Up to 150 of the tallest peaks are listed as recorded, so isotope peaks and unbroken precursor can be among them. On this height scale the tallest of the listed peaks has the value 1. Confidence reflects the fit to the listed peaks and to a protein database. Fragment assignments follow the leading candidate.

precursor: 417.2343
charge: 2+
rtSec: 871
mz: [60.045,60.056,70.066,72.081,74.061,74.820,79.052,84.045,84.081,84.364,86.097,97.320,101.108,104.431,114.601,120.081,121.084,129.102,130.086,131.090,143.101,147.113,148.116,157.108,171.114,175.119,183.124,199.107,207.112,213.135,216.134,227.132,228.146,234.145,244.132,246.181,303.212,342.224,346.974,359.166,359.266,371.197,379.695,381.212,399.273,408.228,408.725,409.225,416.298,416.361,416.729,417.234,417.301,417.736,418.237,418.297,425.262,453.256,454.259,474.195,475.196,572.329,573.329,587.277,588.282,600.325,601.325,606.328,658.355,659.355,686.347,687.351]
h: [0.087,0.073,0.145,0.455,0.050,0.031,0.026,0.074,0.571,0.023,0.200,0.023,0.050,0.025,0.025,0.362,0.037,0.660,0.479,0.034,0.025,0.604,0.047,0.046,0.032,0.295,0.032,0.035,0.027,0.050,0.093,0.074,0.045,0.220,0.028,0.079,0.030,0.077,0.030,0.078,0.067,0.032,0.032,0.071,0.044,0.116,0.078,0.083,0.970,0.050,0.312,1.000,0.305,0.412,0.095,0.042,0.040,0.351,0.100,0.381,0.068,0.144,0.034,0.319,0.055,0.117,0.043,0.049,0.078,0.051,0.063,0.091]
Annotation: 60.045 (immonium S); 70.066 (immonium P); 84.045 (immonium Q-NH3); 84.081 (immonium K-NH3); 101.108 (immonium K); 120.081 (immonium F); 121.084 (immonium F isotope); 129.102 (y1-H2O); 130.086 (y1-NH3); 131.090 (y1-NH3 isotope); 147.113 (y1); 148.116 (y1 isotope); 216.134 (y2-H2O); 227.132 (b4++); 228.146 (b2); 234.145 (y2); 381.212 (y3); 408.228 (parent-H2O++); 417.234 (parent++); 417.736 (parent++ isotope); 418.237 (parent++ 2nd isotope); 425.262 (a4); 453.256 (b4); 454.259 (b4 isotope); 572.329 (a5); 573.329 (a5 isotope); 600.325 (b5); 601.325 (b5 isotope); 606.328 (y5); 687.351 (b6)
Candidate: RAPQFSK
Match confidence: firm, 99%
Elemental formula: C37H60N12O10; Monoisotopic mass: 832.4555 Da; Share of listed intensity explained: 56%; Bond coverage: 4 of 6; Species: Bacillus atrophaeus; Observed mass: 832.454 Da; Order taken from the database: R1-A2, P3-Q4

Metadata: Sample source (organism): Bacillus atrophaeus ATCC 9372. Proteins were digested with trypsin. The instrument in this experiment was Q Exactive HF.